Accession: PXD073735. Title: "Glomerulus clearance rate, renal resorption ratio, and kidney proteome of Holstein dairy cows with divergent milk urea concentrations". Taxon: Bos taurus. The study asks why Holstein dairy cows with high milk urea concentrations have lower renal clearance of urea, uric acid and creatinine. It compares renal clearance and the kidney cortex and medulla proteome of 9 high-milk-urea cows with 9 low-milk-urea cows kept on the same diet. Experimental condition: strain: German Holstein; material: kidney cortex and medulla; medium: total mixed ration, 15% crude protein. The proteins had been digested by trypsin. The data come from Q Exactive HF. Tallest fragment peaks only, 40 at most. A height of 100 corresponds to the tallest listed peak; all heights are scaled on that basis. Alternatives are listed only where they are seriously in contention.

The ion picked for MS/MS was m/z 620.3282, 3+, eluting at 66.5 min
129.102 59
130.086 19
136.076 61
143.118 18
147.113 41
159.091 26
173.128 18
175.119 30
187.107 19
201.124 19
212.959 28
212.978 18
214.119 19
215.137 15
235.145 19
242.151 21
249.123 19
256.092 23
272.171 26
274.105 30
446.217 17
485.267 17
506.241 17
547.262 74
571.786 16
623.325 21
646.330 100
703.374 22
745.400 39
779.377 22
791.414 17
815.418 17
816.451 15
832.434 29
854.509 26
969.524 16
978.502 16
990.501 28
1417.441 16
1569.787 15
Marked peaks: internal VT-CO (173.128), y1 (175.119), internal SV (187.107), internal VT (201.124), internal VN (214.119), b3-H2O (256.092), y2 (272.171), b3 (274.105), y3 (446.217), y4 (547.262), y5 (646.330), y6 (745.400), y7-NH3 (815.418), y7 (832.434), y9 (990.501), b16-H2O (1569.787)
Proposed peptide: GSEVNVIGIGTSVVTC[+71.0371]PR, probability 99%
Modified residues: propionamide on C16
Calculated mass: 1857.9618 Da
Precursor error: +0.5 ppm
Matched intensity: 47%
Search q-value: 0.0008
Measured neutral mass: 1857.963 Da